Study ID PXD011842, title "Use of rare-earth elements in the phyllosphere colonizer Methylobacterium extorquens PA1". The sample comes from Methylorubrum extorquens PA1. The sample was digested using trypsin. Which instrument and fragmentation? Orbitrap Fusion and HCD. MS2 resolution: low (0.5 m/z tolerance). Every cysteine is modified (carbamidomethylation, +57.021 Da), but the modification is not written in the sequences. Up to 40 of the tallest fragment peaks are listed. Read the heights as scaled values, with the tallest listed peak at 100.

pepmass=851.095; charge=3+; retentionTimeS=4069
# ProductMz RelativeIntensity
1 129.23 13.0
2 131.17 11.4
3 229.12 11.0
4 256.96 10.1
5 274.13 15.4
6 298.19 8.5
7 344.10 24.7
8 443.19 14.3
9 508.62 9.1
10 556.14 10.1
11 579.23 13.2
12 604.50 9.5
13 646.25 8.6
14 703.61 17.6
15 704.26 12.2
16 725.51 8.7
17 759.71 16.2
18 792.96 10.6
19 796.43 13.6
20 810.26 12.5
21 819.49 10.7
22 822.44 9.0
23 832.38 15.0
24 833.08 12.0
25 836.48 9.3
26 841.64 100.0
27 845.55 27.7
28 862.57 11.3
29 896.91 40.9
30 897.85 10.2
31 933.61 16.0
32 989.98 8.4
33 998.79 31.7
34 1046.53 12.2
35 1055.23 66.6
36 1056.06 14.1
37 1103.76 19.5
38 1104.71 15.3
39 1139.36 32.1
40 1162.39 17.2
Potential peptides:
  [Carbamyl]-GKDVLWQPGTDHAGIATQMVVER	0.35
Measured neutral mass: 2550.263 Da
Identified fragments: 229.12 b2+ | 344.10 b3+ | 443.19 b4+ | 556.14 b5+ | 792.96 y15++ | 810.26 b15++ | 832.38 y16-H2O++ | 836.48 b16-H2O++ | 841.64 y16++ | 845.55 b16++ | 896.91 y17-H2O++ or y17-NH3++ | 989.98 y18-NH3++ or y18-H2O++ | 998.79 y18++ | 1046.53 y9+ | 1055.23 y19++ | 1162.39 y21++